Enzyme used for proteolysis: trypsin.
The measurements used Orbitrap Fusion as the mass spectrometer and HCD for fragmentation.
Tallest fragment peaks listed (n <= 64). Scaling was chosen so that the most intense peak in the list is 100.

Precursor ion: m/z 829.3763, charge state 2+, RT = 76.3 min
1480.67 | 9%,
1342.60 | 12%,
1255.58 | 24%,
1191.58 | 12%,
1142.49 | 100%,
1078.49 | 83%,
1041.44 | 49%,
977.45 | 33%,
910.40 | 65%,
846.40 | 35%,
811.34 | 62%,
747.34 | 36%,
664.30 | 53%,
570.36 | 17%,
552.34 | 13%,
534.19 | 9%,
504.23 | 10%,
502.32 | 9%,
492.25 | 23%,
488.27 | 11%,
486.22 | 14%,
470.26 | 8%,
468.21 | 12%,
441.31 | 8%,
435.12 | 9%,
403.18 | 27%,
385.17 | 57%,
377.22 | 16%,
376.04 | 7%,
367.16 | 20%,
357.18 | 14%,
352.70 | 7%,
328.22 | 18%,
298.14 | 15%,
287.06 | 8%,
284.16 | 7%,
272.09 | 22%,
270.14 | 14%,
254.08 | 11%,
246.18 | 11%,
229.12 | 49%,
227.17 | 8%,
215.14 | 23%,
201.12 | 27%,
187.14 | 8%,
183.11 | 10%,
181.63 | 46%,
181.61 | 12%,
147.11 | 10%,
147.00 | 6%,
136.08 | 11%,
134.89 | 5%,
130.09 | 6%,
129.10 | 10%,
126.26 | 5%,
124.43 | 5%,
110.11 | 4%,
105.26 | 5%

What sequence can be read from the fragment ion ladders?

From precursor m/z 829.3763 and charge 2+, the neutral mass comes to 1656.738 Da.

y series, C-terminal residue first, counted from water plus a proton (19.018):
y1 147.11: +128.09 = K
y2 246.18: +99.07 = V
y3 377.22: +131.04 = M
y4 492.25: +115.03 = D
y6 664.30: +172.05 = perhaps D + G (order unknown)
y7 811.34: +147.04 = M(+15.99)
y8 910.40: +99.06 = V
y9 1041.44: +131.04 = M
y10 1142.49: +101.05 = T
y11 1255.58: +113.09 = L/I
y12 1342.60: +87.02 = S
The last y ion falls 315.15 short of MH+, which corresponds to residues left unassigned

The b ladder begins at 1.007 (a proton) and is read from the N-terminus:
b2 229.12: +228.11 = perhaps D + L/I, or E + V, or M + P (order unknown)
b4 403.18: +174.06 = perhaps A + C, or S + S (order unknown)

Joining the ladders at b 229.12 and y 1342.60: 87.03 = S

From these steps alone: (228.11 Da)SSLTMVM[Oxidation](172.05 Da)DMVK. L = Leu or Ile.

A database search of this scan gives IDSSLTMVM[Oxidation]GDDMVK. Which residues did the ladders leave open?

ID weighs 228.111, for the gap of 228.11.
GD weighs 172.048, for the gap of 172.05.
The whole peptide comes to 1656.741 Da, against 1656.738 measured.

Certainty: almost certain
What each peak is: 147.11 y1 +K, 246.18 y2 +V, 377.22 y3 +M, 492.25 y4 +D, 664.30 y6 +GD, 811.34 y7 +M[Oxidation], 910.40 y8 +V, 1041.44 y9 +M, 1142.49 y10 +T, 1255.58 y11 +L, 1342.60 y12 +S, 229.12 b2 +ID, 403.18 b4 +SS, 129.10 y1-H2O, 130.09 y1-NH3, 747.34 y7-CH4SO, 846.40 y8-CH4SO, 977.45 y9-CH4SO, 1078.49 y10-CH4SO, 1480.67 y14-CH4SO, 298.14 b3-H2O, 385.17 b4-H2O, 201.12 a2, 187.14 int(LT-CO), 215.14 int(LT), 435.12 int(M[Oxidation]GDD)